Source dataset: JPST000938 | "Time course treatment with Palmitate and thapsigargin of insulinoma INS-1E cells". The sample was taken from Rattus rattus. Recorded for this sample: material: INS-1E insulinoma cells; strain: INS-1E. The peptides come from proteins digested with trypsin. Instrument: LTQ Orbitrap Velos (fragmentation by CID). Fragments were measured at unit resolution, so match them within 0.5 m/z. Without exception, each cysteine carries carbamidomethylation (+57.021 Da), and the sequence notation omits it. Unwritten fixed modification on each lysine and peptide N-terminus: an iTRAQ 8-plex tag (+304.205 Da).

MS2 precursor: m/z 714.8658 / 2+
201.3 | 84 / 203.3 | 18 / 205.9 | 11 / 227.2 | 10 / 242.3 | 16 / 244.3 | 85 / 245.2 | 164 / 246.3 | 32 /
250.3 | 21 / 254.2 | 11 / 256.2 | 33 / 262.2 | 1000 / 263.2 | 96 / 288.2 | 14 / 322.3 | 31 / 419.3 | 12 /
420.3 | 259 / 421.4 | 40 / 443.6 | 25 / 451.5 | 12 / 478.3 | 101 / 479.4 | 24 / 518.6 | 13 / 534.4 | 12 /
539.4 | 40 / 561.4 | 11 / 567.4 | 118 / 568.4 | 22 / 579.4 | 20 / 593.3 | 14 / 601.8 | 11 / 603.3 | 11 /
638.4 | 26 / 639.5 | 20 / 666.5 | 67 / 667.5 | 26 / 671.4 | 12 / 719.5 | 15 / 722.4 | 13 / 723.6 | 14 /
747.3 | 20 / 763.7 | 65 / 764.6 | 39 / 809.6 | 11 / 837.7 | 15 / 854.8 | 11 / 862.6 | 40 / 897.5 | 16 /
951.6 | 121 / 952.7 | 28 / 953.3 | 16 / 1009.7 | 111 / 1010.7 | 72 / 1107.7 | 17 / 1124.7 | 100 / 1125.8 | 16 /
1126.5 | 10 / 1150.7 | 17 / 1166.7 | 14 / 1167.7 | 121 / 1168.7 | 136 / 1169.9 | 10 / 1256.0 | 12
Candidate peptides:
#1 DFVGLDTDSR	very high
Mods: only the fixed ones | Molecular formula: C54[13C]7H97N16[15N]O22 | Precursor mass error: -2.0 ppm | Matched intensity: 72% | Bond coverage: 5 of 9 | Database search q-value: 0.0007 | Neutral mass: 1427.717 Da | Order not fixed by the main ion series: G4-D6, T7-D8, S9-R10
Ions assigned: 244.3 (y2-H2O), 245.2 (y2-NH3), 262.2 (y2), 420.3 (b1), 421.4 (b1 isotope), 478.3 (y4), 479.4 (y4 isotope), 539.4 (a2), 567.4 (b2), 568.4 (b2 isotope), 638.4 (a3), 666.5 (b3), 667.5 (b3 isotope), 763.7 (y7), 764.6 (y7 isotope), 862.6 (y8), 951.6 (b6), 952.7 (b6 isotope), 1009.7 (y9), 1010.7 (y9 isotope), 1167.7 (b8)